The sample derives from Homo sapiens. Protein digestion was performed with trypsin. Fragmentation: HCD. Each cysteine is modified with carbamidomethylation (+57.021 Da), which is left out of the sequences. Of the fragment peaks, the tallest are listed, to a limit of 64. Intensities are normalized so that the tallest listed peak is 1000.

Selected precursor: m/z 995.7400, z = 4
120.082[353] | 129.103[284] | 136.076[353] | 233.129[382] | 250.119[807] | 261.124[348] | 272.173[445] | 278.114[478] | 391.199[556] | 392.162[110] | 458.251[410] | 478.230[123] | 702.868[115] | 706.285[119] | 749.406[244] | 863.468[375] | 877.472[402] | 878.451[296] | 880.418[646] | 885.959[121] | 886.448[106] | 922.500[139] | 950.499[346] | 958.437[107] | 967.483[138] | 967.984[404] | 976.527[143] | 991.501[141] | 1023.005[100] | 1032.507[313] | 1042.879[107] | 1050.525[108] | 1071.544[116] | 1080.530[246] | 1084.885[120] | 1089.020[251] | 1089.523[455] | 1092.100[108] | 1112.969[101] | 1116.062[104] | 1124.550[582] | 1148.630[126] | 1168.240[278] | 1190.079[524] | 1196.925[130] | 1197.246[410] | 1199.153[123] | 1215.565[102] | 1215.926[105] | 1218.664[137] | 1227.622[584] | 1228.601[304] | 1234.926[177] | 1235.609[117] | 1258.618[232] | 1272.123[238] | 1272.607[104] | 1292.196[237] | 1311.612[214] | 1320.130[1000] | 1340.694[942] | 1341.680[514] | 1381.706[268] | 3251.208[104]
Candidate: NYLSPTFKEFIPYMANEYNFQYELVQYKWPR with an M+1 precursor
Confidence: very likely
Mods: none | Elemental formula: C191H264N42O50S | Matched intensity: 66% | Source protein: UDP-glucose:glycoprotein glucosyltransferase 1 (UGGT1, Q9NYU2) | Location: 1293-1323 | Precursor neutral mass: 3978.931 Da (M+1 peak) | Order not shown by the fragments: N1-Y2, P5-E9, P12-Y13, N16-E17, N19-Q21, E23-L24, Y27-K28, P30-R31
Peaks accounted for: 272.173: y2, 458.251: y3, 749.406: y5, 877.472: y6, 976.527: y7, 1218.664: y9, 1381.706: y10, 885.959: y13^2, 967.483: y14^2, 1089.020: y16^2, 1124.550: y17^2, 1190.079: y18^2, 1320.130: y20^2, 880.418: y20^3, 1196.925: y28^3, 278.114: b2, 391.199: b3, 478.230: b4, 1080.530: b9, 1227.622: b10, 1340.694: b11, 1023.005: y15-H2O^2, 1311.612: y20-NH3^2, 250.119: a2, 233.129: internal PY-CO, 261.124: internal PY, 392.162: internal PYM, 706.285: internal PYMANE, 120.082: F immonium, 136.076: Y immonium, 967.984: y14^2 isotope, 1089.523: y16^2 isotope